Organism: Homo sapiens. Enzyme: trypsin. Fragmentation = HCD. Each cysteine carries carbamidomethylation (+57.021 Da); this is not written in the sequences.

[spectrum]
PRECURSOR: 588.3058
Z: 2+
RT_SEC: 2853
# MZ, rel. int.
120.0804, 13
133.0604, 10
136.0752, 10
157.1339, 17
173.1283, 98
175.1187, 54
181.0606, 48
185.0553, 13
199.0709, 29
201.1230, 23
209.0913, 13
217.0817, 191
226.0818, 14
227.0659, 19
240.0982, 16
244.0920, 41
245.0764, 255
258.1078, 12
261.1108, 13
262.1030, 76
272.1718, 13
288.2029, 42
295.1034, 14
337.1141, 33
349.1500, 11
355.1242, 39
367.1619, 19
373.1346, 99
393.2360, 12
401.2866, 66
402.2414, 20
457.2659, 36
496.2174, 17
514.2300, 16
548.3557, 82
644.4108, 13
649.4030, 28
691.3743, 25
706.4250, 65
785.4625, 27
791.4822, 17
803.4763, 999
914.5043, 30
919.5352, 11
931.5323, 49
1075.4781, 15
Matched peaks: 175.1187 y1 +R | 288.2029 y2 +L | 401.2866 y3 +L | 548.3557 y4 +F | 649.4030 y5 +T | 706.4250 y6 +G | 803.4763 y7 +P | 402.2414 y7^2 | 931.5323 y8 +Q | 245.0764 b2 +DQ[Deamidated] | 373.1346 b3 +Q | 785.4625 y7-H2O | 393.2360 y7-H2O^2 | 914.5043 y8-NH3 | 457.2659 y8-H2O^2 | 227.0659 b2-H2O | 355.1242 b3-H2O | 217.0817 a2 | 258.1078 internal-Q[Deamidated]Q | 120.0804 F immonium
ID: DQ[Deamidated]QPGTFLLR, fairly high, 95%
Precursor mass error: -1.0 ppm | Share of listed intensity explained: 77% | Backbone bonds with an ion: 8 of 9 | Source protein: Signal transducer and activator of transcription 1-alpha/beta (STAT1, P42224) | Residues: 593-602 | Organism: Homo sapiens | Order taken from the database: D1-Q2